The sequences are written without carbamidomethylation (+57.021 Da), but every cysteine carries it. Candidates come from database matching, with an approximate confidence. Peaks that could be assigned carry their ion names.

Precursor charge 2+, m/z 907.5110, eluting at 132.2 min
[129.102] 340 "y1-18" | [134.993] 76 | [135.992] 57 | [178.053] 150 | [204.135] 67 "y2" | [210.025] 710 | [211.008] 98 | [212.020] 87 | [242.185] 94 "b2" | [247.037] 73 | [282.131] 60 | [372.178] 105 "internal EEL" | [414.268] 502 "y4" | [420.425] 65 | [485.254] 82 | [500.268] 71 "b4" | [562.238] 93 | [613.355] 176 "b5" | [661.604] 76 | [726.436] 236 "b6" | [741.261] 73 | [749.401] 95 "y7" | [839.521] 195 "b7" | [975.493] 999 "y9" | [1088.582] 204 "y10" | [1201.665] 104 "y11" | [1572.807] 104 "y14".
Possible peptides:
* IKEELLIPEGFMPLGK (99%)
Mods: none | Monoisotopic mass: 1813.0059 Da | Intensity explained: 66% | Measured neutral mass: 1813.007 Da | Stretches of unproven order: I1-K2, P8-E9, G10-M12, P13-L14, G15-K16

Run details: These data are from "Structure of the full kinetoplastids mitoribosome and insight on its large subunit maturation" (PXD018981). The study covers Leishmania tarentolae and Trypanosoma cruzi cruzi. The enzyme used for digestion was trypsin. The instrument in this experiment was Q Exactive.